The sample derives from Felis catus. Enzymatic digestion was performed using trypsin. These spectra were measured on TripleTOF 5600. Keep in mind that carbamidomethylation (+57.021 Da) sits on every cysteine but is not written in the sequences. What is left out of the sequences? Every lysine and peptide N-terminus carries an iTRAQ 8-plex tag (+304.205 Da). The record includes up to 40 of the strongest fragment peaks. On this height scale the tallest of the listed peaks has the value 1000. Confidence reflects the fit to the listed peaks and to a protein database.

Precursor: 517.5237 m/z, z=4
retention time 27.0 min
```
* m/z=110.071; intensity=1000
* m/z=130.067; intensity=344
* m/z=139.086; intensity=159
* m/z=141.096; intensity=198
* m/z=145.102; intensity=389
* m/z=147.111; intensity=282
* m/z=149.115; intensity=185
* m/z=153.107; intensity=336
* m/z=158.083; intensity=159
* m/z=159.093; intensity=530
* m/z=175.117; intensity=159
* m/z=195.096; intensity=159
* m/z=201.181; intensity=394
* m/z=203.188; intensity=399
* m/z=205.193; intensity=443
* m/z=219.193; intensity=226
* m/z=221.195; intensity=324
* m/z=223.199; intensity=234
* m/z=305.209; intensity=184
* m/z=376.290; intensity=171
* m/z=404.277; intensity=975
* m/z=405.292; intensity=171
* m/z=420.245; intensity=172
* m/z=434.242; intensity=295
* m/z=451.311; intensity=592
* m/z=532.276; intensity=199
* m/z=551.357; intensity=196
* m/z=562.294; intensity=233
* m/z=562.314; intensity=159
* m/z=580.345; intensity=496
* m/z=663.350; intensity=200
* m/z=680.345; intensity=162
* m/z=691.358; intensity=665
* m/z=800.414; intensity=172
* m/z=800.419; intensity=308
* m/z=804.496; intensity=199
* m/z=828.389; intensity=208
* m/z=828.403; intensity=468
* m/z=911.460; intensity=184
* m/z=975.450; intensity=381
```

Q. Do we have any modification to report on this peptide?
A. Yes, list oxidation on M5.

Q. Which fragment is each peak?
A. {"immonium H": 110.071, "b3": 691.358, "y1": 451.311, "immonium W": 159.093, "b4": 828.403, "b5": 975.450, "a4": 800.419, "a3": 663.350, "y8-NH3²⁺": 680.345, "b2": 562.314}

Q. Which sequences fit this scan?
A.
1. EQEHM(+15.99)INWVEK (prob. 98%)

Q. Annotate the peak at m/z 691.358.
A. Ion b3 is the peak at m/z 691.358: the first 3 residues (EQE), charge 1+.